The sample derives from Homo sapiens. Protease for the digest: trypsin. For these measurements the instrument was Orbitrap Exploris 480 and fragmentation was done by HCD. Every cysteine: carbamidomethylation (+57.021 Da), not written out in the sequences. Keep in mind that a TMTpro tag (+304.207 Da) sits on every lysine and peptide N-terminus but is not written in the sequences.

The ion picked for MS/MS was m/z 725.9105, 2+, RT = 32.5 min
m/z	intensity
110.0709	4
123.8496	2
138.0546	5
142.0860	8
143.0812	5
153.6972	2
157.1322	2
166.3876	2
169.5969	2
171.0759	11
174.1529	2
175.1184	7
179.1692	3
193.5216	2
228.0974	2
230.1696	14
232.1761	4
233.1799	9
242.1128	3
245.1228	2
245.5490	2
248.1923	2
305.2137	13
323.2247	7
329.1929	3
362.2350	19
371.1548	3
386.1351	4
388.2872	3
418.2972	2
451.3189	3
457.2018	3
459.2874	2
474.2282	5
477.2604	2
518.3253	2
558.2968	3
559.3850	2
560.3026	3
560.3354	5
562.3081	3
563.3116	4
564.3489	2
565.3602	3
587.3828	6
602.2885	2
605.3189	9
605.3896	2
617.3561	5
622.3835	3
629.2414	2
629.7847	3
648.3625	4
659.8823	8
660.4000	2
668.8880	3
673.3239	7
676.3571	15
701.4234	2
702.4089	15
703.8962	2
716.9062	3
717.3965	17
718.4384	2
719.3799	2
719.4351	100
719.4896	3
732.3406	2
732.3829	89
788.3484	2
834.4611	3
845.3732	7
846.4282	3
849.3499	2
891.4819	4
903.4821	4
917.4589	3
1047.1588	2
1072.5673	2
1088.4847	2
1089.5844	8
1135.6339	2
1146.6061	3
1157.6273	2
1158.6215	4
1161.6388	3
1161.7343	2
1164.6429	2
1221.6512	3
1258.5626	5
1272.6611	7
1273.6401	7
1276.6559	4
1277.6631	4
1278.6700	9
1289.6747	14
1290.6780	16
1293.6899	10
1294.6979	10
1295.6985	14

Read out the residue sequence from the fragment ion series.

The uncharged mass of the precursor at m/z 725.9105 (2+) is 1449.806 Da.

Start at 19.018 (water plus a proton) and follow the y series from the C-terminus:
y2 565.3602: +546.3424 = maybe K(+304.21) + N; order not shown
y3 622.3835: +57.0233 = G
y4 719.4351: +97.0516 = P
y5 834.4611: +115.0260 = D
y6 891.4819: +57.0208 = G
y8 1089.5844: +198.1025 = maybe P + T; order not shown
Taking the last y ion from MH+ leaves 361.23 = G with the terminal +304.21

Start at 1.007 (a proton) and follow the b series from the N-terminus:
b1 362.2350: +361.2277 = G with the terminal +304.21
b2 459.2874: +97.0524 = P
b3 560.3354: +101.0480 = T
b4 617.3561: +57.0207 = G
b5 732.3829: +115.0268 = D

Putting the steps together: GPTGDPG{546.3424}. This is not a full sequence.

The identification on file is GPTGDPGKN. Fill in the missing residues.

K(+304.21)N weighs 546.345, for the gap of 546.3424.
Total: 1449.807 Da calculated, 1449.806 Da from the precursor.

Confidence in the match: almost certain, 99%
Peaks accounted for: 305.21 cleaved tag, 362.24 b1, 371.15 int. PTGD, 459.29 b2, 560.34 b3, 565.36 y2, 587.38 int. PGK, 617.36 b4, 622.38 y3, 659.88 b8 2+, 701.42 y4-H2O, 702.41 y4-NH3, 716.91 parent-H2O 2+, 717.40 parent-NH3 2+, 719.44 y4, 732.38 b5, 834.46 y5, 891.48 y6, 1089.58 y8